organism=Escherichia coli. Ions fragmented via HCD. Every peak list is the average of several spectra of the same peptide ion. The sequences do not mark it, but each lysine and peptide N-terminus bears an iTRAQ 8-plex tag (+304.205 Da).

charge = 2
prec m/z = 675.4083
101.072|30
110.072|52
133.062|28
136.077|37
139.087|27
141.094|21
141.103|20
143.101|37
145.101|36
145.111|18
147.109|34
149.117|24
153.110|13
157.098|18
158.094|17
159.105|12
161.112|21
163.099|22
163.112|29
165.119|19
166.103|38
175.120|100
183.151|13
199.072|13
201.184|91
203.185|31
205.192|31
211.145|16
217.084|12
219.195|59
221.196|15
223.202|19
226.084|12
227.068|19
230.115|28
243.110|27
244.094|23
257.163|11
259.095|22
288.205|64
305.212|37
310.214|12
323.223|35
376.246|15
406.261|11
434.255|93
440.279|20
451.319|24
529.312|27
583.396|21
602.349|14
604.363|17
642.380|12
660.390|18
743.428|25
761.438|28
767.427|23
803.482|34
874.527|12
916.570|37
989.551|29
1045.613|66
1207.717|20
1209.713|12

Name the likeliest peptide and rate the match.
EIGYPLVVR 99%

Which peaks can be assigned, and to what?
{"immonium Y": 136.077, "y1-NH3": 158.094, "y1": 175.120, "y2-NH3": 257.163, "whole tag": 305.212, "internal PLV": 310.214, "a1": 406.261, "b1": 434.255, "y5": 583.396, "b3": 604.363, "b4": 767.427, "y7": 803.482, "y8": 916.570}

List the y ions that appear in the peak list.
y1, y5, y7 and y8.